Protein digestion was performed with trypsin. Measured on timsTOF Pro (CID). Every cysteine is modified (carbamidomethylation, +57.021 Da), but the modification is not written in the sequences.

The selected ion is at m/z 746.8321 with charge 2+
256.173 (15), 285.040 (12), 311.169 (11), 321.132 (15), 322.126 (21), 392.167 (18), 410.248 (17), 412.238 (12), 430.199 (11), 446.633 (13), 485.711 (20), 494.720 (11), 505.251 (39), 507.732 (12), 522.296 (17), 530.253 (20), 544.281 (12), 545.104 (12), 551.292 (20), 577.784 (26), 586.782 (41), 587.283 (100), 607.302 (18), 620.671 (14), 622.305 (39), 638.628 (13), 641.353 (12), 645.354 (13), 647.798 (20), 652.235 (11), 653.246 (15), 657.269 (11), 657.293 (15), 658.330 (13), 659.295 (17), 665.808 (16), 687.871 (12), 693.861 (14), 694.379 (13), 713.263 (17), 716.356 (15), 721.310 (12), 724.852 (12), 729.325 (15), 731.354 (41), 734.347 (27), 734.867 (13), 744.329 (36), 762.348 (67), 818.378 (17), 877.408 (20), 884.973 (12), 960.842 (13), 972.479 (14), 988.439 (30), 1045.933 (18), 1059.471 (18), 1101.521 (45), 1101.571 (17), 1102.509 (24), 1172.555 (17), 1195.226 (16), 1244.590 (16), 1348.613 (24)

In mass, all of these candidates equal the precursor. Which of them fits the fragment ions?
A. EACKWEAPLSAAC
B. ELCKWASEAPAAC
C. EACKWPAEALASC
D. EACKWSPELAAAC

Answer: D

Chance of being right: 0.99
Peaks accounted for: b9 = 1101.52, b10^2 = 586.78, y7 = 731.35, y5 = 505.25, b11^2 = 622.31, b6-H2O = 744.33, b8 = 988.44, b10-H2O^2 = 577.78, b8-H2O^2 = 485.71, y4 = 392.17, b10 = 1172.56, y8 = 818.38, y3 = 321.13, b5-H2O = 657.29, b7^2 = 430.20, b8^2 = 494.72